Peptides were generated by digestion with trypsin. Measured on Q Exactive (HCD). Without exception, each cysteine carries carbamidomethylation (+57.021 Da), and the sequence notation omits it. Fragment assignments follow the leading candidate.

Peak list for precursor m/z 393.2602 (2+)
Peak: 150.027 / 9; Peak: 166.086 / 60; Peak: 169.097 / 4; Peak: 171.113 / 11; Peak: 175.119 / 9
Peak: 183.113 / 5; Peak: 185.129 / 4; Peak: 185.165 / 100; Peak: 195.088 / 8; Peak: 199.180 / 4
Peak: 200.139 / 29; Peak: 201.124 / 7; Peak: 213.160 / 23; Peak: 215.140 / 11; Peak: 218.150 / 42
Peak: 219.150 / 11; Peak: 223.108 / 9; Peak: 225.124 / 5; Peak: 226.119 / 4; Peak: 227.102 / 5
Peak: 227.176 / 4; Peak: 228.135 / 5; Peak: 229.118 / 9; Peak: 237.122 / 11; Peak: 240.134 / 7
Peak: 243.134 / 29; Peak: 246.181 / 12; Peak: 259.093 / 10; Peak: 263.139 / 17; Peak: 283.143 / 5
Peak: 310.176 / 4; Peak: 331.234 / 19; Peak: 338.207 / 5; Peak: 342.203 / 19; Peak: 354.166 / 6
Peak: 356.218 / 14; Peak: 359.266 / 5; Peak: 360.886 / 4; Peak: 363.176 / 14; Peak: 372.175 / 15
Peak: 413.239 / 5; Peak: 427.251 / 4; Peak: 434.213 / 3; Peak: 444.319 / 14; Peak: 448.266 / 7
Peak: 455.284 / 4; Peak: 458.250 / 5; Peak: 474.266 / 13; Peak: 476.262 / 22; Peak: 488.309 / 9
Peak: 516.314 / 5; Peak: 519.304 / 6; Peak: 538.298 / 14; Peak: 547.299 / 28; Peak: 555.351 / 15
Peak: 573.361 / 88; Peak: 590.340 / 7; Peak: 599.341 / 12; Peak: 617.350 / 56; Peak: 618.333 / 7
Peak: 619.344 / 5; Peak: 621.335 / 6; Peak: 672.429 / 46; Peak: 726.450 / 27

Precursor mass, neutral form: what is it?
784.506 Da = 2 × (m/z − 1.00728).

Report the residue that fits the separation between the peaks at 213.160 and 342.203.
The residue matching the gap of 129.043 is glutamate (E), residue mass 129.043.

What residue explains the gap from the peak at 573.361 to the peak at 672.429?
With a residue mass of 99.068, valine (V) matches the gap of 99.068.

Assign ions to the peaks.
m/z 218.150: y(2)+
m/z 331.234: y(3)+
m/z 444.319: y(4)+
m/z 573.361: y(5)+
m/z 672.429: y(6)+
m/z 213.160: b(2)+
m/z 342.203: b(3)+
m/z 455.284: b(4)+
m/z 200.139: y(2)-H2O+
m/z 201.124: y(2)-NH3+
m/z 555.351: y(5)-H2O+
m/z 185.165: a(2)+
m/z 338.207: int(ELI-H2O)
m/z 356.218: int(ELI)

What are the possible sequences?
* LVELIAK - secure

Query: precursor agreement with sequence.
The mass error is 0.0 ppm, as the calculated m/z is 393.2602.

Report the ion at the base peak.
Peak m/z 185.165 -> a(2)+: the first 2 residues (LV), charge 1+, minus CO.

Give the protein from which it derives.
FAD/NAD(P)-binding domain-containing protein (aq_788, O66978), residues 133 to 139.